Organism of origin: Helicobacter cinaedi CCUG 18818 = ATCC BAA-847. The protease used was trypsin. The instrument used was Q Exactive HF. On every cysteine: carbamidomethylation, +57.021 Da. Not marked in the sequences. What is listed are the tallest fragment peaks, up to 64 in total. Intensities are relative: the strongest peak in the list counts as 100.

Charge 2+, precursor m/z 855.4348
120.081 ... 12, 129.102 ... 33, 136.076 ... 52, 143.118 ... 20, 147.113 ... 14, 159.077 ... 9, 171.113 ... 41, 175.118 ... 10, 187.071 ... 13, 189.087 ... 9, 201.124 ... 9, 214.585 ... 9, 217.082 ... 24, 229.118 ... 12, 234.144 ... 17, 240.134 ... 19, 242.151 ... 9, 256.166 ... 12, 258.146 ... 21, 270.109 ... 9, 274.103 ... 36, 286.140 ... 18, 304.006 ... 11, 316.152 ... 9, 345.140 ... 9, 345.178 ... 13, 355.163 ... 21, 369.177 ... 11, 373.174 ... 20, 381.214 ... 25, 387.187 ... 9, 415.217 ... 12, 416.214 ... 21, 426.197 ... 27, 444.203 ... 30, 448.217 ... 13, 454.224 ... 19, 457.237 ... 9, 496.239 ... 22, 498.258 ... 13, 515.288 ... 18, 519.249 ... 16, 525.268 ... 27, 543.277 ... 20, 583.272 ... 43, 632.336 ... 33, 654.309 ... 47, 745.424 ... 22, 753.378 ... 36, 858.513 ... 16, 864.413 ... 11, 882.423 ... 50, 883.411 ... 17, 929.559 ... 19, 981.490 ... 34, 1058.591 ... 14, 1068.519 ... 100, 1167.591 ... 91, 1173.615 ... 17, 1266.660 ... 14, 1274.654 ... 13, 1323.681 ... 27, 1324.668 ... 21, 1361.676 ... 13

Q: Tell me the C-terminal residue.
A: The residue is lysine (K).

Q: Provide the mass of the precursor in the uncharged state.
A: 1708.855 Da, which is the difference m/z − 1.00728 multiplied by 2.

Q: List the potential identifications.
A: VASEGVVSVEVASDFSK
Probability correct: 0.99

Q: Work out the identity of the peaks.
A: 1068.519 is y10, 1167.591 is y11, 882.423 is y8, 654.309 is y6, 583.272 is y5, 171.113 is b2, 274.103 is int(SEG), 753.378 is y7, 981.490 is y9, 129.102 is y1-18, 426.197 is b5-18, 525.268 is b6-18, 1323.681 is y13, 381.214 is y3, 217.082 is int(SE), 496.239 is y4, 258.146 is b3, 143.118 is a2, 543.277 is b6, 373.174 is int(SEGV), 240.134 is b3-18, 286.140 is int(EGV), 234.144 is y2, 1266.660 is y12, 147.113 is y1, 256.166 is int(GVV), 229.118 is int(VE), 120.081 is immonium F, 415.217 is int(VSVE), 369.177 is b4-18, 864.413 is y8-18, 159.077 is int(AS), 345.140 is int(ASEG), 316.152 is int(SVE), 189.087 is int(SE-28), 201.124 is int(VE-28), 387.187 is b4
Probable second peptide in the scan: EGYSTDEALILAGESR (2+), giving 175.118 is y1, 187.071 is b2, 448.217 is y4, 519.249 is y5, 632.336 is y6, 745.424 is y7, 1058.591 is y10, 1173.615 is y11, 1274.654 is y12